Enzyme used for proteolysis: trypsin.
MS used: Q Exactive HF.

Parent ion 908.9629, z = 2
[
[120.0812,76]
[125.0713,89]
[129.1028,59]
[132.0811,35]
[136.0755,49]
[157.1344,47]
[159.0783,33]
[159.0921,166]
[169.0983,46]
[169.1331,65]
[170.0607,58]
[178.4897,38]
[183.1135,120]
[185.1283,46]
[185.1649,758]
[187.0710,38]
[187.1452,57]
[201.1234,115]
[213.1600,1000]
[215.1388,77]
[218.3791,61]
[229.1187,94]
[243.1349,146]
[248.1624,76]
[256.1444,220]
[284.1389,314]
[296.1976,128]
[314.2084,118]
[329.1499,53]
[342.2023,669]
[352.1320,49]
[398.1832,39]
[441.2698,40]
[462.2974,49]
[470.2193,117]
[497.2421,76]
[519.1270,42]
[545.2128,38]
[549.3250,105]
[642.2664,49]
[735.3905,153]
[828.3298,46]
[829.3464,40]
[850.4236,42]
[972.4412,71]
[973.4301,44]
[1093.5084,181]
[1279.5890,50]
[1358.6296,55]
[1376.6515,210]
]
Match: VLEVPWWGDGESTLTK (near certain, 99%)
Mods: none
Molecular formula: C84H125N19O26
Mass error: +3.8 ppm
Cleavages seen: 10 of 15
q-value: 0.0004
Observed mass: 1815.911 Da
Cleavage: one end was not made by the enzyme
Fragment ions:
[
[120.0812,76] "?"
[125.0713,89] "?"
[129.1028,59] "y(1)-H2O+"
[132.0811,35] "?"
[136.0755,49] "?"
[157.1344,47] "?"
[159.0783,33] "GE-CO internal"
[159.0921,166] "imm(W)"
[169.0983,46] "?"
[169.1331,65] "?"
[170.0607,58] "?"
[178.4897,38] "?"
[183.1135,120] "?"
[185.1283,46] "?"
[185.1649,758] "a(2)+"
[187.0710,38] "GE internal"
[187.1452,57] "TL-CO internal"
[201.1234,115] "EV-CO internal"
[213.1600,1000] "b(2)+"
[215.1388,77] "TL internal"
[218.3791,61] "?"
[229.1187,94] "EV internal"
[243.1349,146] "LE internal"
[248.1624,76] "y(2)+"
[256.1444,220] "PW-CO internal"
[284.1389,314] "PW internal"
[296.1976,128] "?"
[314.2084,118] "a(3)+"
[329.1499,53] "?"
[342.2023,669] "b(3)+"
[352.1320,49] "?"
[398.1832,39] "?"
[441.2698,40] "b(4)+"
[462.2974,49] "y(4)+"
[470.2193,117] "PWW internal"
[497.2421,76] "?"
[519.1270,42] "?"
[545.2128,38] "WWGD internal"
[549.3250,105] "y(5)+"
[642.2664,49] "PWWGD internal"
[735.3905,153] "y(7)+"
[828.3298,46] "?"
[829.3464,40] "?"
[850.4236,42] "y(8)+"
[972.4412,71] "?"
[973.4301,44] "?"
[1093.5084,181] "y(10)+"
[1279.5890,50] "y(11)+"
[1358.6296,55] "y(12)-H2O+"
[1376.6515,210] "y(12)+"
]